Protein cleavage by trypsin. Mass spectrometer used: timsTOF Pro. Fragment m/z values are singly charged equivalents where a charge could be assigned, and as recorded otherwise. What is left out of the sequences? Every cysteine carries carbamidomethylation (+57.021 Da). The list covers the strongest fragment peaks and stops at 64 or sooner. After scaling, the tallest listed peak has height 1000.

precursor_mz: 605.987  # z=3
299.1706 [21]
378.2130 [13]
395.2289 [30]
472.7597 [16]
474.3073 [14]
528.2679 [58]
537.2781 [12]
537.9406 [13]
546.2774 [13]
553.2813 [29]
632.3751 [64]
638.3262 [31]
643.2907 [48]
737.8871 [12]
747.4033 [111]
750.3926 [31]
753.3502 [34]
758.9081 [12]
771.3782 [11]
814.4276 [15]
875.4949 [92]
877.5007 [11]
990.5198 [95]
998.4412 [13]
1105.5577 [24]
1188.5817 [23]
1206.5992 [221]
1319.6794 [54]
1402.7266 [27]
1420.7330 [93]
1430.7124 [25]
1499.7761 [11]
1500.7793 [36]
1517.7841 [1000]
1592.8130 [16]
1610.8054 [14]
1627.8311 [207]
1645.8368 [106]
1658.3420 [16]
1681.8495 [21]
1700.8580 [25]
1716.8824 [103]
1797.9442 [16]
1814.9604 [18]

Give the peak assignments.
474.3073 is y4, 632.3751 is y6, 747.4033 is y7, 875.4949 is y8, 990.5198 is y9, 1105.5577 is y10, 553.2813 is y10 2+, 1206.5992 is y11, 1319.6794 is y12, 1420.7330 is y13, 1517.7841 is y14, 1645.8368 is y15, 1716.8824 is y16, 299.1706 is b3, 1188.5817 is y11-H2O, 1402.7266 is y13-H2O, 1499.7761 is y14-H2O, 1500.7793 is y14-NH3, 750.3926 is y14-H2O 2+, 1627.8311 is y15-H2O, 814.4276 is y15-H2O 2+, 378.2130 is b4-H2O, 528.2679 is internal-PTITD, 643.2907 is internal-PTITDN[Deamidated]

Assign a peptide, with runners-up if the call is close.
  VAQPTITDN[Deamidated]KDGTVTVR (99%)

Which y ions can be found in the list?
y4, y6, y7, y8, y9, y10, y11, y12, y13, y14, y15 and y16.

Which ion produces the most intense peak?
m/z 1517.7841 corresponds to y14, i.e. the last 14 residues (PTITDNKDGTVTVR), charge 1+.

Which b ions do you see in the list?
b3.

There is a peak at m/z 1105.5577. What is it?
m/z 1105.5577 represents y10, namely the last 10 residues (DNKDGTVTVR), charge 1+.